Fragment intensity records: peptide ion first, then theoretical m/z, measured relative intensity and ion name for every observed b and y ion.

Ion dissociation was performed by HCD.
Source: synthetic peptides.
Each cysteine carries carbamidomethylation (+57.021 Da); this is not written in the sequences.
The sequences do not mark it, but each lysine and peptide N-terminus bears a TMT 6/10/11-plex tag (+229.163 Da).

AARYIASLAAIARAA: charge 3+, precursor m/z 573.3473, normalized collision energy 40
161.092 110 = y2
264.676 300 = b3 2+
301.207 60 = b1
346.208 90 = b4 2+
372.244 90 = b2
388.230 200 = y4
402.750 70 = b5 2+
438.269 110 = b6 2+
481.785 170 = b7 2+
501.314 210 = y5
538.327 290 = b8 2+
572.352 450 = y6
573.845 919 = b9 2+
609.364 999 = b10 2+
643.389 639 = y7
665.906 200 = b11 2+
701.424 150 = b12 2+
709.417 110 = y14 2+
756.473 180 = y8
843.505 380 = y9
914.542 340 = y10
1027.626 120 = y11
1190.689 150 = y12
1217.720 120 = b10

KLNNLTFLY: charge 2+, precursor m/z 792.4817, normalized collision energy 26
295.165 30 = y2
464.803 30 = b4 2+
521.345 110 = b5 2+
571.869 360 = b6 2+
587.428 20 = b1
645.403 819 = b7 2+
701.945 999 = b8 2+
814.555 10 = b3
928.598 20 = b4
1041.682 50 = b5
1142.730 70 = b6
1289.798 30 = b7

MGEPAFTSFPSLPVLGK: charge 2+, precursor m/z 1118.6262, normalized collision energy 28
361.211 170 = b1
376.276 130 = y1
418.232 50 = b2
433.297 330 = y2
546.381 240 = y3
547.275 999 = b3
644.328 40 = b4
715.365 160 = b5
742.502 749 = y5
761.448 20 = y12 2+
845.492 130 = y14 2+
855.586 90 = y6
862.433 240 = b6
938.525 30 = y16 2+
942.619 40 = y7
963.481 190 = b7
1039.671 719 = y8
1050.513 160 = b8
1186.740 110 = y9
1197.581 460 = b9
1273.772 140 = y10
1374.819 150 = y11
1381.666 60 = b11
1494.750 210 = b12
1521.888 70 = y12
1689.978 230 = y14
1803.955 20 = b15

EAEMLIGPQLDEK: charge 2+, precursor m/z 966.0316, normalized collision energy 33
359.213 300 = b1
376.276 350 = y1
430.250 200 = b2
479.774 20 = y6 2+
505.318 709 = y2
559.292 509 = b3
620.345 200 = y3
690.333 689 = b4
733.429 130 = y4
803.417 999 = b5
861.488 40 = y5
916.501 719 = b6
958.541 400 = y6
973.523 300 = b7
1015.562 929 = y7
1128.646 260 = y8
1198.634 40 = b9
1241.730 100 = y9
1311.718 30 = b10
1372.771 70 = y10
1426.745 70 = b11
1501.813 30 = y11
1555.787 20 = b12
1572.850 40 = y12

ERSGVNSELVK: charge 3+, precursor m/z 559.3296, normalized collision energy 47
258.161 110 = b2 2+
301.677 20 = b3 2+
330.187 40 = b4 2+
359.213 110 = b1
376.276 999 = y1
379.722 30 = b5 2+
436.743 180 = b6 2+
475.344 659 = y2
480.259 120 = b7 2+
515.314 40 = b2
544.780 519 = b8 2+
588.428 300 = y3
601.322 110 = b9 2+
602.346 30 = b3
650.857 20 = b10 2+
659.367 70 = b4
717.471 60 = y4
758.436 40 = b5
804.503 50 = y5
872.479 50 = b6
918.546 30 = y6
959.511 30 = b7
1088.553 160 = b8
1201.637 30 = b9

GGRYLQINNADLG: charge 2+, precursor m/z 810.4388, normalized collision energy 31
189.123 20 = y2
452.764 30 = b6 2+
509.306 30 = b7 2+
566.327 50 = b8 2+
623.349 140 = b9 2+
658.867 110 = b10 2+
716.381 999 = b11 2+
772.923 170 = b12 2+
776.462 10 = b5
904.520 20 = b6
1017.604 20 = b7
1131.647 20 = b8
1431.754 10 = b11